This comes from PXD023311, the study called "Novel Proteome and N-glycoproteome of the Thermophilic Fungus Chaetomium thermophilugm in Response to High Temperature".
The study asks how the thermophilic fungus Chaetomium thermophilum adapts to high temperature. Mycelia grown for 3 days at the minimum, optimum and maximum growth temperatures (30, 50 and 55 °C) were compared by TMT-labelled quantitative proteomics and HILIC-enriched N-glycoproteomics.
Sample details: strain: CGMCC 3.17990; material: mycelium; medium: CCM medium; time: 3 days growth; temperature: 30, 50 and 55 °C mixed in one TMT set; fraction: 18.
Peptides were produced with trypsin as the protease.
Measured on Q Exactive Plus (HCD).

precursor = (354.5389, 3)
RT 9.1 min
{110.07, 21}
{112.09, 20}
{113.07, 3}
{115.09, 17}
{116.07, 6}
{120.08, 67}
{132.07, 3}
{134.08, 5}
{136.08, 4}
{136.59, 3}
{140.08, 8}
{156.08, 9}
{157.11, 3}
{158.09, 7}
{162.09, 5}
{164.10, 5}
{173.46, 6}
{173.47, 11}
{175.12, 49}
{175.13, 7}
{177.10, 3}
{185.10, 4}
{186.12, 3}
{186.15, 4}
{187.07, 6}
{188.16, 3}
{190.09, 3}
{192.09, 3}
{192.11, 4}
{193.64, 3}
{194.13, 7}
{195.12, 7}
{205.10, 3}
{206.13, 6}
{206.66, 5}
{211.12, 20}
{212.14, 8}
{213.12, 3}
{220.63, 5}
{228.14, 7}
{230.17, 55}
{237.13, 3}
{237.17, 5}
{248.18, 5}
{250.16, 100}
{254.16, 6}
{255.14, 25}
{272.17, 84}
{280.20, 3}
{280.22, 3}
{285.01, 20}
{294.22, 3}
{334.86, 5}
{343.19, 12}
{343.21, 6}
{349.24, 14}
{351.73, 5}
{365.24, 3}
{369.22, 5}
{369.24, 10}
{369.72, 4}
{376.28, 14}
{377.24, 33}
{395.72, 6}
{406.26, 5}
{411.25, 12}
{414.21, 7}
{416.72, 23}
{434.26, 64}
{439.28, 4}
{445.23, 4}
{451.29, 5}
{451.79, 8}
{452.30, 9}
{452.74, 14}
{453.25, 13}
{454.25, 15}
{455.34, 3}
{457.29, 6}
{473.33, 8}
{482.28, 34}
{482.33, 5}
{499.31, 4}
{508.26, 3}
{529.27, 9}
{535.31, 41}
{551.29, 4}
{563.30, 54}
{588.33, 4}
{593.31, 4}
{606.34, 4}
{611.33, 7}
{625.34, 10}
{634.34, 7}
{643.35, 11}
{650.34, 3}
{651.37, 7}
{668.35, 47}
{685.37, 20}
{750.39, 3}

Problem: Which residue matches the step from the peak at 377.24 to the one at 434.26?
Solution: The interval measures 57.02 and matches glycine (G), residue mass 57.02.

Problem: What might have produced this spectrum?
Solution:
- (+229.16)-FGEARPR, 0.99

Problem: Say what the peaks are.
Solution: 112.09 immonium R-NH3; 120.08 immonium F; 136.59 y_2++; 157.11 y_1-H2O; 158.09 y_1-NH3; 175.12 y_1; 187.07 internal-GE; 206.13 y_3-NH3++; 228.14 internal-AR; 230.17 intact tag; 250.16 y_4++; 254.16 y_2-H2O; 255.14 y_2-NH3; 272.17 y_2; 343.19 y_6++; 349.24 a_1; 377.24 b_1; 395.72 b_5++; 406.26 a_2; 411.25 y_3-NH3; 414.21 internal-GEAR; 434.26 b_2; 482.28 y_4-NH3; 499.31 y_4; 535.31 a_3; 563.30 b_3; 606.34 a_4; 611.33 y_5-NH3; 634.34 b_4; 668.35 y_6-NH3; 685.37 y_6

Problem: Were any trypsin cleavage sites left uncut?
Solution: There are none.